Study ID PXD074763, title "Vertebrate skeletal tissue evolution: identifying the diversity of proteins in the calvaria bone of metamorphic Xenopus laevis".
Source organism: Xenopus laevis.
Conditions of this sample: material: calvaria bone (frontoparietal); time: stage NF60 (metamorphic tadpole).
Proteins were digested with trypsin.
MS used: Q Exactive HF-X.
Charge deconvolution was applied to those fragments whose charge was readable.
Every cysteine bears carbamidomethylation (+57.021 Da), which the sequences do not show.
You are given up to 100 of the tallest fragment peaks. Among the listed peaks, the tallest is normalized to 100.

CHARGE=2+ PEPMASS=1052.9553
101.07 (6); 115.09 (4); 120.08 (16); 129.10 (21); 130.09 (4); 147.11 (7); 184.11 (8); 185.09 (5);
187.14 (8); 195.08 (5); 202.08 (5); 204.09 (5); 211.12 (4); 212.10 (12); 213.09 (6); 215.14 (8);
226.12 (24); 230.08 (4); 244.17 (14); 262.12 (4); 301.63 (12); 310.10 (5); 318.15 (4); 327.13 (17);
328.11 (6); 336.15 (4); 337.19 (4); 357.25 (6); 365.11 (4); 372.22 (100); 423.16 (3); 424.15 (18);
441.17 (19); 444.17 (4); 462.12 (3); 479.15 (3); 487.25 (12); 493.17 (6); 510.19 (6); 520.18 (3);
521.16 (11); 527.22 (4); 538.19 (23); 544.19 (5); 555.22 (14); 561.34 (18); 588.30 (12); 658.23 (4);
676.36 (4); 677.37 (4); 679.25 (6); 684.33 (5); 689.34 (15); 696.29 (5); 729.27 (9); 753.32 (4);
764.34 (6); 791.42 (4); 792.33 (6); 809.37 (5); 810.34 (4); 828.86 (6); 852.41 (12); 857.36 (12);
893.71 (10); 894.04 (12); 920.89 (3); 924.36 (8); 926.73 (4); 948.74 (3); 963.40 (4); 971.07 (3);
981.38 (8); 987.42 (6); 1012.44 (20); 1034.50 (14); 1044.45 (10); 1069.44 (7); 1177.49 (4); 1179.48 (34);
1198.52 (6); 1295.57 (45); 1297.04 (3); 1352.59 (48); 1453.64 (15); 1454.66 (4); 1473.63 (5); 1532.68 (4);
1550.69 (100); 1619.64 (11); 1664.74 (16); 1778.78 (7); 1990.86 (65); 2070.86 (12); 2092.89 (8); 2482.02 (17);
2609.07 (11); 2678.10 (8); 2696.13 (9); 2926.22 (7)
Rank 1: NPDNNPTGPWCYTTDPQK
Match confidence: about even, 45%
Other possibilities: NPNDNPTGPWCYTTDPQK, less likely, 30%
These differ by one swap of neighbours.
Measured neutral mass: 2103.896 Da
Explained peaks for the leading candidate: y13+ = 1550.69 | y3+ = 372.22 | y17+ = 1990.86 | y11+ = 1352.59 | y10+ = 1295.57 | int PQ = 226.12 | b5-NH3+ = 538.19 | y1-H2O+ = 129.10 | y8+ = 1012.44 | b4+ = 441.17 | b4-NH3+ = 424.15 | b3+ = 327.13 | y14+ = 1664.74 | y6+ = 689.34 | y12+ = 1453.64 | b5+ = 555.22 | y7+ = 852.41 | b2+ = 212.10 | y5+ = 588.30 | y4+ = 487.25 | precursor-NH3++ = 1044.45 | a2+ = 184.11 | y15+ = 1778.78 | y1+ = 147.11 | int PD = 213.09 | b8-H2O+ = 792.33 | y17-NH3++ = 987.42 | Imm-Q = 101.07 | y9+ = 1198.52 | int PD-CO = 185.09 | int DN-CO = 202.08 | b3-NH3+ = 310.10 | b2-NH3+ = 195.08 | int PWC = 444.17 | b8+ = 810.34 | a5+ = 527.22 | y1-NH3+ = 130.09 | y13-H2O+ = 1532.68 | int DN = 230.08 | b7+ = 753.32 | b4-H2O+ = 423.16